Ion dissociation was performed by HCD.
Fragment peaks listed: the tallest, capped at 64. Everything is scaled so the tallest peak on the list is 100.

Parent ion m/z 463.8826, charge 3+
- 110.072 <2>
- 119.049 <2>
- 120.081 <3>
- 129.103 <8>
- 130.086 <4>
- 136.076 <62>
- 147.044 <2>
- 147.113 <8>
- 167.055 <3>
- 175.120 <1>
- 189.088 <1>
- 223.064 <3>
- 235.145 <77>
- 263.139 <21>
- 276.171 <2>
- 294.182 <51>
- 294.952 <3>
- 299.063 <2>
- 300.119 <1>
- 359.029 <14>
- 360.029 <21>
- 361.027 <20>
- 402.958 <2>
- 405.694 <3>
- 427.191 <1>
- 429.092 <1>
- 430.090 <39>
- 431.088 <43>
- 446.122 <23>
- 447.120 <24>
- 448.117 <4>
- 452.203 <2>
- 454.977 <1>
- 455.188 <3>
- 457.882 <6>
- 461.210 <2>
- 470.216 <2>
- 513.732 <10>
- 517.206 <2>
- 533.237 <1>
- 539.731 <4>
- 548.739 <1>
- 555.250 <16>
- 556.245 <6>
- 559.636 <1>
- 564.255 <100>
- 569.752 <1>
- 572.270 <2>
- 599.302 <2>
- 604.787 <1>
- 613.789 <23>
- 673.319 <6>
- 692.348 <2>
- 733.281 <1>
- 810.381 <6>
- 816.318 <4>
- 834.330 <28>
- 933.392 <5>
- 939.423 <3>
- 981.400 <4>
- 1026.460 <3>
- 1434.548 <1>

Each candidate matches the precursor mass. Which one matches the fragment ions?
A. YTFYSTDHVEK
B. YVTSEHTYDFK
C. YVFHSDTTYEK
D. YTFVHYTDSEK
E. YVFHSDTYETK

B.

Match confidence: secure
Peaks accounted for: 110.072 imm H | 120.081 imm F | 129.103 y1-H2O+ | 130.086 y1-NH3+ | 136.076 imm Y | 147.113 y1+ | 189.088 int. TS | 235.145 a2+ | 263.139 b2+ | 276.171 y2-H2O+ | 294.182 y2+ | 405.694 y6++ | 455.188 int. TSEH | 457.882 p-H2O+++ | 461.210 y7-H2O++ | 470.216 y7++ | 513.732 y8++ | 517.206 int. HTYD | 539.731 b9-H2O++ | 548.739 b9++ | 555.250 y4-NH3+ | 564.255 y9++ | 572.270 y4+ | 604.787 y10-H2O++ | 613.789 y10++ | 673.319 y5+ | 810.381 y6+ | 939.423 y7+ | 1026.460 y8+